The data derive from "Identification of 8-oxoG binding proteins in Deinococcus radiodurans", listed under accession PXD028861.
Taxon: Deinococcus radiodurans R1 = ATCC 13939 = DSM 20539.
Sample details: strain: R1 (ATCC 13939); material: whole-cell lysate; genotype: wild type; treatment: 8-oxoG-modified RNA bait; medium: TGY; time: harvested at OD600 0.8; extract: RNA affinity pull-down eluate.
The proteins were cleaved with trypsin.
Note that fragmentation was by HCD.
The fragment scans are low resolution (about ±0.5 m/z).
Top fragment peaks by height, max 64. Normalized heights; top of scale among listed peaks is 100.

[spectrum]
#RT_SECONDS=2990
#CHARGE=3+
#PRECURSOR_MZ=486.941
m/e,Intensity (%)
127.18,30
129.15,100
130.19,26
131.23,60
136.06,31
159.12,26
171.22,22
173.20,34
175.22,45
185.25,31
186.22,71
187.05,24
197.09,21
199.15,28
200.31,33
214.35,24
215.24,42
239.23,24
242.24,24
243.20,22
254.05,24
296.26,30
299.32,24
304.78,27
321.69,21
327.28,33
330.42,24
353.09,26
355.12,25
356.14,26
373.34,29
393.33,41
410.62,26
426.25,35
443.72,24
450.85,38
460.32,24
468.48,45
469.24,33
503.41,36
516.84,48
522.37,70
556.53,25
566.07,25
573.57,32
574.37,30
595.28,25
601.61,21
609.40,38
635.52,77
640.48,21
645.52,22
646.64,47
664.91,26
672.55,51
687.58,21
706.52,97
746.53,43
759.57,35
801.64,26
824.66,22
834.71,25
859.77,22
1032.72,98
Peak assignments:
mz,ion
175.22,y1 +R
393.33,y3 +AF
522.37,y4 +E
635.52,y5 +I
706.52,y6 +A
468.48,y8++ +TQ
1032.72,y9 +P
516.84,y9++
609.40,y11++ +GK
242.24,b2 +LQ
299.32,b3 +G
824.66,b8
214.35,b4++ or a2
Proposed sequence: LQGKPTQAIEAFR
How sure: 99%
Modified residues: none | Formula: C65H107N19O19 | Calculated monoisotopic mass: 1457.7991 Da | Intensity explained: 29% | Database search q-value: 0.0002 | From protein: Tetratricopeptide repeat family protein (DR_1891, Q9RT74) | Species: Deinococcus radiodurans